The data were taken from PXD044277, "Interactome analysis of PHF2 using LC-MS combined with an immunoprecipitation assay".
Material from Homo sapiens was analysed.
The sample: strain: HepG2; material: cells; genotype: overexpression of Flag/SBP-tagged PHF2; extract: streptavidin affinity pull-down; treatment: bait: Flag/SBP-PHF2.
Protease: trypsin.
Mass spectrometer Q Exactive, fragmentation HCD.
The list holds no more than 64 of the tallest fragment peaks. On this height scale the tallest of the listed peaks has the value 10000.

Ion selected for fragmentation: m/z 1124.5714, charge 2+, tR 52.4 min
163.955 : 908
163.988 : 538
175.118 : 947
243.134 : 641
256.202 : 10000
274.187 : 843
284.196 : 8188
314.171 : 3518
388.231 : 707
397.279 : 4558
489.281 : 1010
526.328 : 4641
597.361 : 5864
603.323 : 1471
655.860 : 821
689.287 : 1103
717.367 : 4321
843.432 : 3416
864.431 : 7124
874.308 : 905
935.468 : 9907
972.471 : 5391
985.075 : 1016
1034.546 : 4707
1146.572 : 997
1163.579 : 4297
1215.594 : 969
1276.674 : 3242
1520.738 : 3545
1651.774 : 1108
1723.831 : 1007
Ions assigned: y1+ at 175.118; internal LE at 243.134; a2+ at 256.202; y2+ at 274.187; b2+ at 284.196; internal LEA at 314.171; y3+ at 388.231; b3+ at 397.279; y4+ at 489.281; b4+ at 526.328; b5+ at 597.361; y5+ at 603.323; y6+ at 717.367; b7+ at 843.432; y7+ at 864.431; y8+ at 935.468; b8+ at 972.471; y9+ at 1034.546; y10-NH3+ at 1146.572; y10+ at 1163.579; y11+ at 1276.674; y13+ at 1520.738; y14+ at 1651.774
Putative peptide: [+57.0215]-LLLEAMDELEVAFNNTNVR
Confidence: likely, 75%
Measured neutral mass: 2247.128 Da